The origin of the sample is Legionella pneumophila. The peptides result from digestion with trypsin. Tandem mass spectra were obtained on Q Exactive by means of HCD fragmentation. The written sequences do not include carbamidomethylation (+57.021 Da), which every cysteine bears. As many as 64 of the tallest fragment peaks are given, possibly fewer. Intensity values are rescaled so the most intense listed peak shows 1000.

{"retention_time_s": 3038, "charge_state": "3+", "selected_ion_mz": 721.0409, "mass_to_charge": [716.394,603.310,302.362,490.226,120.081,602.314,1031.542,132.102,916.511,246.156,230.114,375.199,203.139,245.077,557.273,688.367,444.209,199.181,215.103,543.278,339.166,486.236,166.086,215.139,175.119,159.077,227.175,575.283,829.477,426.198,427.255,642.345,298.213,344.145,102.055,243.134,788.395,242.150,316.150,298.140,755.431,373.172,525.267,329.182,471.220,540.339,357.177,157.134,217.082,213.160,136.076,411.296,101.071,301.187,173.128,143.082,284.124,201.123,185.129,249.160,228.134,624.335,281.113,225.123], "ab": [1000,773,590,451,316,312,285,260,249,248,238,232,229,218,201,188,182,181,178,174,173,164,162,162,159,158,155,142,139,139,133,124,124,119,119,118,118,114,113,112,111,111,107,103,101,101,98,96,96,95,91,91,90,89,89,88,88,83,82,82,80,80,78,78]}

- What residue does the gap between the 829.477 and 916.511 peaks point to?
  Difference 87.034, in line with serine (S) (residue mass 87.032).

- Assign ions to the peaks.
  175.12	y1+
246.16	y2+
375.20	y3+
490.23	y4+
603.31	y5+
716.39	y6+
829.48	y7+
916.51	y8+
1031.54	y9+
602.31	y16+++
243.13	b2+
357.18	b3+
575.28	b5+
688.37	b6+
225.12	b2-H2O+
339.17	b3-H2O+
486.24	b4-H2O+
557.27	b5-H2O+
102.06	a1+
215.14	a2+
329.18	a3+
157.13	AI-CO internal
173.13	SI-CO internal
185.13	AI internal
199.18	IL-CO internal
201.12	SI internal
213.16	IV internal
215.10	VD internal
217.08	DE-CO internal
227.18	IL internal
228.13	LN internal
245.08	DE internal
298.14	DSI-H2O internal
316.15	DSI internal
344.15	VDE internal
120.08	imm. F

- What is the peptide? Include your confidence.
  ELNFAIVDEVDSILIDEAR 0.99